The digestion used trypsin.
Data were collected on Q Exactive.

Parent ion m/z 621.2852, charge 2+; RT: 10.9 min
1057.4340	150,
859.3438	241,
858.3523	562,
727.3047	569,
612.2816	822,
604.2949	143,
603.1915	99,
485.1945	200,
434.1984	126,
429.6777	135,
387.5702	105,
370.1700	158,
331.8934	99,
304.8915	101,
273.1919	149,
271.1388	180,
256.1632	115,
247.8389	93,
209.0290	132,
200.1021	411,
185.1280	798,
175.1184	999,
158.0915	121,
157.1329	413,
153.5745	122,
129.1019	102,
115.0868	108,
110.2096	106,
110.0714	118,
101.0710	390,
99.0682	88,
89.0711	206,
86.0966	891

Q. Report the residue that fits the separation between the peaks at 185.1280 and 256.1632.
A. The residue matching the gap of 71.0352 is alanine (A), residue mass 71.0371.

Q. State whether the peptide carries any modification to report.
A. No, there is none to report.

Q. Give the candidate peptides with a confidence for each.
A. IAAQMDGGGHER
Confidence in the match: very strong

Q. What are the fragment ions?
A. 86.10 (immonium L/I), 101.07 (immonium Q), 110.07 (immonium H), 157.13 (a2), 158.09 (y1-NH3), 175.12 (y1), 185.13 (b2), 200.10 (internal AQ), 256.16 (b3), 271.14 (internal AAQ), 429.68 (y8^2), 485.19 (y9-NH3^2), 612.28 (y6), 727.30 (y7), 858.35 (y8), 1057.43 (y10)

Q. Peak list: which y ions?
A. y1, y6, y7, y8 and y10.

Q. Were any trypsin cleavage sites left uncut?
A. It has none.

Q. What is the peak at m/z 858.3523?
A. It is y8 at m/z 858.3523: the last 8 residues (MDGGGHER), charge 1+.

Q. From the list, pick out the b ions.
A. b2 and b3.